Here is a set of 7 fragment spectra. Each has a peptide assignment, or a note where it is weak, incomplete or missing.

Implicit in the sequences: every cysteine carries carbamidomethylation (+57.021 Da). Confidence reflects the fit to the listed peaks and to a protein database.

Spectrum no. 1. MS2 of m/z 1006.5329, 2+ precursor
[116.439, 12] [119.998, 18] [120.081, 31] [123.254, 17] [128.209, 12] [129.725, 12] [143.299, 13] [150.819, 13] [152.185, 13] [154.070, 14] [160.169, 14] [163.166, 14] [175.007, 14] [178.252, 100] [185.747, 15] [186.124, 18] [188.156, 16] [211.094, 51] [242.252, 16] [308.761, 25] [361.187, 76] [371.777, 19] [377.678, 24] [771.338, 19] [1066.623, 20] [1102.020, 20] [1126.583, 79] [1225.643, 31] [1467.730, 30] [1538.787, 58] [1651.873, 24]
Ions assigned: [(120.081, "imm. F"), (186.124, "a2"), (361.187, "b3"), (1126.583, "y11"), (1225.643, "y12"), (1538.787, "y15"), (1651.873, "y16")]
Ranking:
- NVFIAQNVASLQELGGSEK[+8.0142] [good]
PTMs: a heavy SILAC label on K19; Precursor error: +2.3 ppm; Intensity explained: 38%; Measured neutral mass: 2011.051 Da

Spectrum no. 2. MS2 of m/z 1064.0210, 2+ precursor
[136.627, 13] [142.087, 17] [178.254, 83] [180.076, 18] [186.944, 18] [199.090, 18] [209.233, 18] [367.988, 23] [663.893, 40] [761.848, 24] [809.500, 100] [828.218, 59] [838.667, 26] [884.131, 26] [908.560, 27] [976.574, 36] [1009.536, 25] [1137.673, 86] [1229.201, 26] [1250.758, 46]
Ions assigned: [(809.500, "y8"), (908.560, "y9"), (1137.673, "y11"), (1250.758, "y12")]
Ranking:
- EDEMEENLTQVGSILGNLK[+8.0142] [tentative]
Measured neutral mass: 2126.027 Da

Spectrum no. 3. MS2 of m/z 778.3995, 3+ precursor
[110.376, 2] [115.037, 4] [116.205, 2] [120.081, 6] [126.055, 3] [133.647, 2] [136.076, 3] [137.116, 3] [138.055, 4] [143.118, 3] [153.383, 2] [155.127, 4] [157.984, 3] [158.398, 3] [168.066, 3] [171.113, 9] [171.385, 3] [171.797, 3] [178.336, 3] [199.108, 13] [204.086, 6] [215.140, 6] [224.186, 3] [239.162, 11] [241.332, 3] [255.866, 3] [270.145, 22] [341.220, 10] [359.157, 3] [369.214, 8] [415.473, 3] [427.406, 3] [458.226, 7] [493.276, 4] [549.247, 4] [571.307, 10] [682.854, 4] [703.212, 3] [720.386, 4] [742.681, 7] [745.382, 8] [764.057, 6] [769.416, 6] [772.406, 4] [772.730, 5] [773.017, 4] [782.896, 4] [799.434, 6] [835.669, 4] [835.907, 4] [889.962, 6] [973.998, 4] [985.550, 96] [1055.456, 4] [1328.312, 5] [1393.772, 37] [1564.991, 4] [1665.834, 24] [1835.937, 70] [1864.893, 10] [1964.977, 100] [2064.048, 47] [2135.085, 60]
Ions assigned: [(137.116, "y1-H2O"), (155.127, "y1"), (171.113, "a2"), (199.108, "b2"), (215.140, "internal LT"), (270.145, "b3"), (341.220, "a4"), (369.214, "b4"), (682.854, "y11++"), (769.416, "b8"), (772.730, "prec-NH3+++"), (782.896, "y13++"), (889.962, "y15++"), (1665.834, "y14"), (1835.937, "y16"), (1964.977, "y17"), (2064.048, "y18"), (2135.085, "y19")]
Ranking:
- TPAVEGLTEAEEEELR[+10.0083]AELTK[+8.0142] [good]
PTMs: a heavy SILAC label on R16 and a heavy SILAC label on K21; Precursor error: +0.1 ppm; Intensity explained: 55%; Measured neutral mass: 2332.177 Da

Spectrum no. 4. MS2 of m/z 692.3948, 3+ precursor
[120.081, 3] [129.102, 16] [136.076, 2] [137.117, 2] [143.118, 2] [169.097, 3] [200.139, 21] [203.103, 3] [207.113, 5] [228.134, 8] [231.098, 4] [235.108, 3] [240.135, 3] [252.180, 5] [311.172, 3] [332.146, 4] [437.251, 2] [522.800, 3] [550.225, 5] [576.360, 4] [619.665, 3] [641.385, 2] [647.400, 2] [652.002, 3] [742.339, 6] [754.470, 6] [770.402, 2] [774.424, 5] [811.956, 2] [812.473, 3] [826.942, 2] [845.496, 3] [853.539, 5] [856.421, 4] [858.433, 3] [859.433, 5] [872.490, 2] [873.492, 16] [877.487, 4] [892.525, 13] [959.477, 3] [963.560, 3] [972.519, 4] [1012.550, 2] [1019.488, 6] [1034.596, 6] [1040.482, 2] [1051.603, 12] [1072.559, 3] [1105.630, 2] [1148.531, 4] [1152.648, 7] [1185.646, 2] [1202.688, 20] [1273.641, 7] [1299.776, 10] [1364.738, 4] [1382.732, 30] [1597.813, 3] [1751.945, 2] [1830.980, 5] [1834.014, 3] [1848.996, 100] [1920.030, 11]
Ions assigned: [(137.117, "y1-H2O"), (437.251, "b8++"), (774.424, "b7"), (845.496, "a8"), (873.492, "b8"), (892.525, "y8"), (963.560, "y9"), (1034.596, "y10"), (1105.630, "y11"), (1202.688, "y12")]
Ranking:
- K[+8.0142]R[+10.0083]EEAAAVPAAAPDDLALLK[+8.0142] [good]
PTMs: a heavy SILAC label on K1, a heavy SILAC label on R2 and a heavy SILAC label on K20; Precursor error: -0.3 ppm; Intensity explained: 16%; Measured neutral mass: 2074.163 Da

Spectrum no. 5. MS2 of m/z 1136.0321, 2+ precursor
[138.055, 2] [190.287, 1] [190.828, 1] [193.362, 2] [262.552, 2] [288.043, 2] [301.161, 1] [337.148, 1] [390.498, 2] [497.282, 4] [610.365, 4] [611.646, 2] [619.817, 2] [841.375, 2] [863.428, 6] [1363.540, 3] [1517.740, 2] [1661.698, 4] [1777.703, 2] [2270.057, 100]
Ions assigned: [(497.282, "y5"), (610.365, "y6"), (841.375, "b7"), (863.428, "y15++"), (1661.698, "b14")]
Ranking:
- AMEVDER[+10.0083]PTEQYSDIGGLDK[+8.0142] [tentative]
Measured neutral mass: 2270.050 Da

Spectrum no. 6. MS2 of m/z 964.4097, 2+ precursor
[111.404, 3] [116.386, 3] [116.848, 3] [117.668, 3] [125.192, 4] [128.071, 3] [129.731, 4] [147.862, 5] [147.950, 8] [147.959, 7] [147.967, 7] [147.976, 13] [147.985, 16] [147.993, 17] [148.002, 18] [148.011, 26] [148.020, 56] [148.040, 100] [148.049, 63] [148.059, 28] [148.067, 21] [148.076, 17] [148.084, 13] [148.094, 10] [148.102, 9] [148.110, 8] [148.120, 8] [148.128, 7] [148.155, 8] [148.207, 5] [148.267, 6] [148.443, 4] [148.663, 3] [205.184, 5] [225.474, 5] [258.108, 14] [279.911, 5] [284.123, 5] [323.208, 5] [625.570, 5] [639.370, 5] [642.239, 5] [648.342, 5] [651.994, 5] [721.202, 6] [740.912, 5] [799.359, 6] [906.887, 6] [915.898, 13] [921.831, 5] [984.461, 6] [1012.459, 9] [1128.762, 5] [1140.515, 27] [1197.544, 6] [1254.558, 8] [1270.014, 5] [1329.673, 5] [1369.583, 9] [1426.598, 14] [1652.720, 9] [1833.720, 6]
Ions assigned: [(258.108, "y2-H2O"), (984.461, "a8"), (1012.459, "b8"), (1140.515, "b9"), (1197.544, "b10"), (1254.558, "b11"), (1369.583, "b12"), (1426.598, "b13"), (1652.720, "b15")]
Ranking:
- R[+10.0083]PCPYEQAQGGDGPEEQ [good]
PTMs: a heavy SILAC label on R1; Precursor error: +0.3 ppm; Intensity explained: 14%; Measured neutral mass: 1926.805 Da

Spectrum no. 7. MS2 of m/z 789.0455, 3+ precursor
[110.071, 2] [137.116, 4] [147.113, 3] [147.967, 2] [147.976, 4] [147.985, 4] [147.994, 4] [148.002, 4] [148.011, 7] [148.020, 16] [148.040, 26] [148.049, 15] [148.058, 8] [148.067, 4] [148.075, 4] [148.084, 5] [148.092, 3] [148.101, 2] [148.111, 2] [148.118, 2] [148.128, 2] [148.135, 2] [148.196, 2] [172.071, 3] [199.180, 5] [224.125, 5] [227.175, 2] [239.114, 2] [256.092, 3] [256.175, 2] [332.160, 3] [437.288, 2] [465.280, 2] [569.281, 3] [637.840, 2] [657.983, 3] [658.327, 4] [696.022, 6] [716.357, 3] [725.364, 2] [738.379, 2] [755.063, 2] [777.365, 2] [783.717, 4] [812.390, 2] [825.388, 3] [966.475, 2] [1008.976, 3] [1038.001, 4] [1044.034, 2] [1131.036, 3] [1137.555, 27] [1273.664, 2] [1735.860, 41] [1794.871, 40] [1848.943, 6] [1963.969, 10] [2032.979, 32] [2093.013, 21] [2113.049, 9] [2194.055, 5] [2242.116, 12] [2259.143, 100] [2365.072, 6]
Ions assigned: [(137.116, "y1-H2O"), (172.071, "b2"), (256.092, "b3-NH3"), (256.175, "y2"), (332.160, "internal PYA"), (569.281, "y9++"), (738.379, "y12++"), (812.390, "y6"), (1038.001, "y17-H2O++"), (1137.555, "y9"), (1273.664, "y10"), (1735.860, "y14"), (1848.943, "y15"), (1963.969, "y16"), (2093.013, "y17"), (2194.055, "y18")]
Ranking:
- NGTEDLPYAMK[+8.0142]PIDYYTETK[+8.0142] [firm]
PTMs: a heavy SILAC label on K11 and a heavy SILAC label on K20; Precursor error: -0.8 ppm; Intensity explained: 27%; Measured neutral mass: 2364.115 Da

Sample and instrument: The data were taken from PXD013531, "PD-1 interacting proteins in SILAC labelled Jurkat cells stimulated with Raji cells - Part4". Source species: Homo sapiens. Jurkat-PD-1-OST cells mixed with SILAC heavy (Lys8/Arg10) Raji cells plus SEE, lysed in n-dodecyl-β-maltoside, Strep-Tactin affinity purification, trypsin digestion; Orbitrap Fusion Lumos HCD data-dependent acquisition. The peptides result from digestion with trypsin. Measurements were performed with Orbitrap Fusion Lumos as the instrument. Fragment m/z values are singly charged equivalents where a charge could be assigned, and as recorded otherwise.